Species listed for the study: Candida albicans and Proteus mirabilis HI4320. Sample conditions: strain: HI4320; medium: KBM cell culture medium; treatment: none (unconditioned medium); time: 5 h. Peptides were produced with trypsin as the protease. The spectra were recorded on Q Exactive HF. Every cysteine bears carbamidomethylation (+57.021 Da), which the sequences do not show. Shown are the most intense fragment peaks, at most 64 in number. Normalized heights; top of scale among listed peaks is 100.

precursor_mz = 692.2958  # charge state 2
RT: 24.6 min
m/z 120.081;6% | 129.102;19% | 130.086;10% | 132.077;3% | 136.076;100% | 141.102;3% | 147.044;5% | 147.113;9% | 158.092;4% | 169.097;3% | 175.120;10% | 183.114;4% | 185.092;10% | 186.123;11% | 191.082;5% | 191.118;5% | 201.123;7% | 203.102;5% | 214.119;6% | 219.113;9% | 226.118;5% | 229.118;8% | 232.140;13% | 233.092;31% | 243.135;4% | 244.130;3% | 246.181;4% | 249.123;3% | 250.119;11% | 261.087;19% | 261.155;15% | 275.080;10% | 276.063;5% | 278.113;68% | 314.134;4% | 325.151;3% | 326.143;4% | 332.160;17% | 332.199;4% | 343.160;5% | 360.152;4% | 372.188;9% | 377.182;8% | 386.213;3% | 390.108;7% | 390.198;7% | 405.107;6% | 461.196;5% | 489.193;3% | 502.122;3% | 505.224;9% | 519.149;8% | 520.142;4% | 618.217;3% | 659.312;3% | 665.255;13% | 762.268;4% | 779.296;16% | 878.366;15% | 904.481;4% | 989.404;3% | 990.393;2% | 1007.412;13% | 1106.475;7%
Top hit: YNVEVNCDENK [high]
Modifications: only the fixed ones; Molecular formula: C56H86N16O23S; Theoretical neutral mass: 1382.5772 Da; Bond coverage: 9 of 10; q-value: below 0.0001
Ions assigned: 129.102 y1-H2O+ | 130.086 y1-NH3+ | 136.076 immonium Y | 147.113 y1+ | 186.123 internal NV-CO | 201.123 internal VE-CO | 214.119 internal NV | 229.118 internal VE | 244.130 y2-NH3+ | 250.119 a2+ | 261.087 b2-NH3+ | 261.155 y2+ | 275.080 internal NC | 276.063 internal CD | 278.113 b2+ | 325.151 internal NVE-H2O | 343.160 internal NVE | 360.152 b3-NH3+ | 372.188 y3-H2O+ | 377.182 b3+ | 390.108 internal NCD | 390.198 y3+ | 405.107 internal CDE | 489.193 b4-NH3+ | 505.224 y4+ | 519.149 internal NCDE | 665.255 y5+ | 762.268 y6-NH3+ | 779.296 y6+ | 878.366 y7+ | 989.404 y8-H2O+ | 1007.412 y8+ | 1106.475 y9+